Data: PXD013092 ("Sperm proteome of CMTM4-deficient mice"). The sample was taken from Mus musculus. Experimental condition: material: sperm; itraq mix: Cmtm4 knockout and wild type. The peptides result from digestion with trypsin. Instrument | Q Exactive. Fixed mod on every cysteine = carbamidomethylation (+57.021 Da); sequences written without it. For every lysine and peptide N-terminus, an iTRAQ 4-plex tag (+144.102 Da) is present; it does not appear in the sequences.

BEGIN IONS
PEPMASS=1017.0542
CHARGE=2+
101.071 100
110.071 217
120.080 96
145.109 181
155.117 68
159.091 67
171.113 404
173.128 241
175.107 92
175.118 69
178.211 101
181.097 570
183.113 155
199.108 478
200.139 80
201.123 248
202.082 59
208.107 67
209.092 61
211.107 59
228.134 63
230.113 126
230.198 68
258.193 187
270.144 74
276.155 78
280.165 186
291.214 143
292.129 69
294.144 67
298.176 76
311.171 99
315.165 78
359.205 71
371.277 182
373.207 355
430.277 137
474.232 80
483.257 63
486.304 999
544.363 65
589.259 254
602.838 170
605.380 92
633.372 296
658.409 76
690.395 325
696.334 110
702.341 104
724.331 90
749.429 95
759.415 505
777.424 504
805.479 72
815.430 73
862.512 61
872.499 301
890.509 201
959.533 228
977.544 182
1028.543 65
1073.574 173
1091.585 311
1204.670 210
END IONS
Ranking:
1. LLDFGSLSNLQVTQPTVG (high, 99%)
Modifications: only the fixed ones
Calculated monoisotopic mass: 2032.0963 Da
Mass error: -1.2 ppm
Share of listed intensity explained: 78%
Source protein: Small ribosomal subunit protein eS17 (Rps17, P63276)
Organism: Mus musculus
Measured neutral mass: 2032.094 Da
Identified fragments:
imm Q	101.071
imm F	120.080
intact tag	145.109
int(PT-CO)	171.113
int(SL-CO)	173.128
y2	175.107
int(PT-H2O)	181.097
int(SL-H2O)	183.113
int(PT)	199.108
int(NL-CO)	200.139
int(SL)	201.123
int(SN)	202.082
int(NL)	228.134
int(TQ)	230.113
a1	230.198
b1	258.193
y3	276.155
int(PTV-H2O)	280.165
int(FGS)	292.129
int(PTV)	298.176
int(LSN)	315.165
b2	371.277
y4	373.207
y5-H2O	483.257
b3	486.304
a4	605.380
b4	633.372
b5	690.395
a6	749.429
b6-H2O	759.415
b6	777.424
a7	862.512
b7-H2O	872.499
b7	890.509
b8-H2O	959.533
b8	977.544
b9-H2O	1073.574
b9	1091.585
b10	1204.670